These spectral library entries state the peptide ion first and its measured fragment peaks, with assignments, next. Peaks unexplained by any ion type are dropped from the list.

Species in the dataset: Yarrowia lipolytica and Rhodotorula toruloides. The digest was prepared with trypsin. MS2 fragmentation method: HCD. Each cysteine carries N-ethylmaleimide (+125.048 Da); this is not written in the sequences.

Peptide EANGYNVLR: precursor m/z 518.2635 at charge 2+
906.4794: 9 [y8+]
835.4426: 69 [y7+]
818.4161: 11 [y7-NH3+]
730.3151: 10 [b7-H2O+]
721.4004: 78 [y6+]
664.3785: 41 [y5+]
501.3148: 100 [y4+]
484.2885: 13 [y4-NH3+]
418.2251: 7 [y7++]
387.2719: 25 [y3+]
354.1410: 36 [b4-H2O+]
297.1193: 31 [b3-H2O+]
288.2030: 49 [y2+]
201.0868: 11 [b2+]
183.0762: 21 [b2-H2O+]
175.1187: 37 [y1+]
173.0917: 27 [a2+]
136.0753: 23 [immonium Y]
Est. probability: 0.99

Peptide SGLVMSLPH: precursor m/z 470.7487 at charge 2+
796.4405: 2 [y7+]
683.3542: 39 [y6+]
584.2860: 67 [y5+]
566.2761: 5 [y5-H2O+]
488.2511: 2 [b5+]
460.2619: 2 [a5+]
453.2457: 24 [y4+]
435.2348: 2 [y4-H2O+]
366.2139: 8 [y3+]
357.2130: 11 [b4+]
342.1807: 3 [y6++]
329.2183: 9 [a4+]
258.1447: 58 [b3+]
253.1294: 100 [y2+]
235.1188: 23 [y2-H2O+]
231.1163: 3 [internal VM]
230.1494: 3 [a3+]
213.1598: 5 [internal LV]
203.1210: 5 [internal VM-CO]
185.1646: 11 [internal LV-CO]
171.1126: 2 [internal GL]
156.0765: 12 [y1+]
145.0604: 5 [b2+]
143.1177: 2 [internal GL-CO]
117.0654: 2 [a2+]
110.0709: 6 [immonium H]
Est. probability: 0.99